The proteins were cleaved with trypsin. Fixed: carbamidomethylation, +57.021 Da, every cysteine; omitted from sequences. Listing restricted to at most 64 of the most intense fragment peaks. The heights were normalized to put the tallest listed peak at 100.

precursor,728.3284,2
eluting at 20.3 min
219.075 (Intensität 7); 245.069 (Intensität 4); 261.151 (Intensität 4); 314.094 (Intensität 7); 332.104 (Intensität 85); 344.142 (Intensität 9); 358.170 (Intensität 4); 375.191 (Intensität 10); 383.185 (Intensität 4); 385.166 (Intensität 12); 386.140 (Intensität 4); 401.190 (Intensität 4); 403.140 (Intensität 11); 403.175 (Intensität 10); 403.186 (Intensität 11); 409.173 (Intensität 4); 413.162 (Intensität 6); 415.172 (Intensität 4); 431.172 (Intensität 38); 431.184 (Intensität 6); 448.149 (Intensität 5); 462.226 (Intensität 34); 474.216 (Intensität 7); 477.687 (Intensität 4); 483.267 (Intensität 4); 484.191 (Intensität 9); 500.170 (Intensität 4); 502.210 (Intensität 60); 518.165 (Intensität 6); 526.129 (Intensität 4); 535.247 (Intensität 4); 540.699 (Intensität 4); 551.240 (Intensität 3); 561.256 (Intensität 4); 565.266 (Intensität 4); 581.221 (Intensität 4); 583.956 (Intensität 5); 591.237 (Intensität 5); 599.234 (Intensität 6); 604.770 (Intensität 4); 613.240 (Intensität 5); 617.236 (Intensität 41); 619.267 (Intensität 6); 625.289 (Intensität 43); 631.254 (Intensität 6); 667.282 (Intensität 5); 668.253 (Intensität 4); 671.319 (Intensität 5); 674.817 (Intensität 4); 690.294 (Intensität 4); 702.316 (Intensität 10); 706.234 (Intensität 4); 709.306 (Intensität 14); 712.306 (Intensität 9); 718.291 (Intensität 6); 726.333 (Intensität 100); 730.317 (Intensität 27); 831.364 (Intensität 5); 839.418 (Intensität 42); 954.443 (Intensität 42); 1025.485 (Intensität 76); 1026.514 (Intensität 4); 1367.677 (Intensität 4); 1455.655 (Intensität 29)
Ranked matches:
* SDEVADITYSNNK (0.99)
Precursor mass error: -7.1 ppm
Bonds covered: 9 of 12
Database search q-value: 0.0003
Observed mass: 1454.642 Da
Order taken from the database: S1-E3, N12-K13
Ion assignments: y(2) = 261.151; b(3)-H2O = 314.094; b(3) = 332.104; int(DEV) = 344.142; y(3)-NH3 = 358.170; y(3) = 375.191; a(4) = 403.175; b(4)-H2O = 413.162; b(4) = 431.172; y(4) = 462.226; a(5) = 474.216; b(5) = 502.210; b(6) = 617.236; y(5) = 625.289; y(6)-NH3 = 709.306; b(7)-H2O = 712.306; y(6) = 726.333; b(7) = 730.317; b(8) = 831.364; y(7) = 839.418; y(8) = 954.443; y(9) = 1025.485